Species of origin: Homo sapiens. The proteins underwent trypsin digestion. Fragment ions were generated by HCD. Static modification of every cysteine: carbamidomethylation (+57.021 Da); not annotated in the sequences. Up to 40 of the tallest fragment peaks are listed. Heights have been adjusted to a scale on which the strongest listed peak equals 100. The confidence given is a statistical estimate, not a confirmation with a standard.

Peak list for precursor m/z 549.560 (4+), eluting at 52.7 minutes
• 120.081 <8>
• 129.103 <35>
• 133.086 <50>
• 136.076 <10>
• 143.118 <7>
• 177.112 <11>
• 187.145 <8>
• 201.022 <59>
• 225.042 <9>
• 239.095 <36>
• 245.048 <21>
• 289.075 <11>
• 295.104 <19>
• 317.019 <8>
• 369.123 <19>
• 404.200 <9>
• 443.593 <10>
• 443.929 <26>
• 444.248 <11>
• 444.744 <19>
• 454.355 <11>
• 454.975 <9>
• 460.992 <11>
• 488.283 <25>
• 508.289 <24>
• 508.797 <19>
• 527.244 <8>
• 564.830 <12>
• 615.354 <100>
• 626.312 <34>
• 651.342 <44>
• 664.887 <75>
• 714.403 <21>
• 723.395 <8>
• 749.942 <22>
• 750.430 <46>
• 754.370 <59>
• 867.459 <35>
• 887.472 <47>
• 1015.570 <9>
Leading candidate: (-17.03)-QTGKEVAGLVTLKHVYEIAR (0.99)
PTMs: cyclisation to pyroglutamate on the N-terminus | Theoretical neutral mass: 2194.2110 Da | Explained intensity: 53% | Cleavages seen: 11 of 19 | From protein: Large ribosomal subunit protein uL11m (MRPL11, Q9Y3B7) | Taxon: Homo sapiens | Precursor neutral mass: 2194.211 Da | Residues the ladder does not order: Q1-E5, H14-V15, E17-R20
Identified fragments:
• 120.081 <8> ?
• 129.103 <35> ?
• 133.086 <50> ?
• 136.076 <10> Imm-Y
• 143.118 <7> ?
• 177.112 <11> ?
• 187.145 <8> ?
• 201.022 <59> ?
• 225.042 <9> ?
• 239.095 <36> ?
• 245.048 <21> ?
• 289.075 <11> ?
• 295.104 <19> ?
• 317.019 <8> ?
• 369.123 <19> ?
• 404.200 <9> ?
• 443.593 <10> y11^3
• 443.929 <26> ?
• 444.248 <11> ?
• 444.744 <19> ?
• 454.355 <11> ?
• 454.975 <9> ?
• 460.992 <11> ?
• 488.283 <25> y4
• 508.289 <24> y8^2
• 508.797 <19> ?
• 527.244 <8> b5
• 564.830 <12> y9^2
• 615.354 <100> y10^2
• 626.312 <34> b6
• 651.342 <44> y5
• 664.887 <75> y11^2
• 714.403 <21> b14-H2O^2
• 723.395 <8> ?
• 749.942 <22> y13^2
• 750.430 <46> ?
• 754.370 <59> b8
• 867.459 <35> b9
• 887.472 <47> y7
• 1015.570 <9> y8